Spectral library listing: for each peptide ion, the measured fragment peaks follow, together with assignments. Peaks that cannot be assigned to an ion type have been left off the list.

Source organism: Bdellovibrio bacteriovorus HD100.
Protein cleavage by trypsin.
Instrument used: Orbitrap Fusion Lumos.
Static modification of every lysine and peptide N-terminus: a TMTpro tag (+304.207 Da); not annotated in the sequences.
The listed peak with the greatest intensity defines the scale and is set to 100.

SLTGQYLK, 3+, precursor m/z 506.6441
136.0752 49 imm. Y
305.2139 13 intact tag
392.2450 25 b1
451.3183 100 y1
477.3342 5 a2
487.3187 14 b2-H2O
564.4019 54 y2
588.3641 7 b3-H2O
606.3757 37 b3
663.3970 22 b4
727.4650 16 y3
763.4604 13 a5
791.4556 56 b5
838.5018 1 y4-NH3
926.5220 4 a6
954.5190 7 b6
Reliability: firm